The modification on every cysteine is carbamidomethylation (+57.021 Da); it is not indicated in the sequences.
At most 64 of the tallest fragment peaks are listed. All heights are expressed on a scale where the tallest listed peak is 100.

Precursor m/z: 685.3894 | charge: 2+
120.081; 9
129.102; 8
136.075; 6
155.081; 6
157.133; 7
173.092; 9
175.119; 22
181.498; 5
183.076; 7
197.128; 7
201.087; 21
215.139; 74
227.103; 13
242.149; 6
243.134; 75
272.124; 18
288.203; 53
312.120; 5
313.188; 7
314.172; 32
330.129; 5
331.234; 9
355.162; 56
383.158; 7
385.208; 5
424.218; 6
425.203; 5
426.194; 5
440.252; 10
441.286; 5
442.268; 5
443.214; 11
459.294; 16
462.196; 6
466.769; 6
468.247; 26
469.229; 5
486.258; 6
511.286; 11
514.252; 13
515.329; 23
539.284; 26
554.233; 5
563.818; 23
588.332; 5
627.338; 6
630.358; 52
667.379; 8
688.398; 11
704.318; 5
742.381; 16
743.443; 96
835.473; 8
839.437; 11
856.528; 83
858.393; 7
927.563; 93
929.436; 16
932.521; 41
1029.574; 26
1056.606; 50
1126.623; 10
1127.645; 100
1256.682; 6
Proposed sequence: LEAEALLDNLIR
Confidence in the match: 99%
Calculated mass: 1368.7613 Da | Precursor mass error: +2.2 ppm | Intensity explained: 65% | Bond coverage: 10 of 11 | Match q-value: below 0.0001 | From protein: Uncharacterized protein (KIW84_050541, A0A9D4WK44) | Location: 164-175 | Measured neutral mass: 1368.764 Da | Order not shown by the fragments: N9-L10
Marked peaks: 173.092 [int(EA-CO)]; 175.119 [y1]; 183.076 [int(EA-H2O)]; 201.087 [int(EA)]; 215.139 [a2]; 243.134 [b2]; 272.124 [int(AEA)]; 288.203 [y2]; 312.120 [int(EAE-H2O)]; 314.172 [b3]; 330.129 [int(EAE)]; 385.208 [int(AEAL)]; 425.203 [b4-H2O]; 443.214 [b4]; 486.258 [a5]; 514.252 [b5]; 515.329 [y4]; 627.338 [b6]; 630.358 [y5]; 743.443 [y6]; 856.528 [y7]; 927.563 [y8]; 1056.606 [y9]; 1127.645 [y10]; 1256.682 [y11]

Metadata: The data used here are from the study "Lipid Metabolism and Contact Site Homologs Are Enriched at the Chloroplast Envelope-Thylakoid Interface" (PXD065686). The sample under study is from Lathyrus oleraceus. Experimental condition: material: chloroplast membrane fraction; extract: sucrose gradient membrane fraction, in-gel tryptic digest. Protease for the digest: trypsin. The mass spectrometer was Orbitrap Eclipse.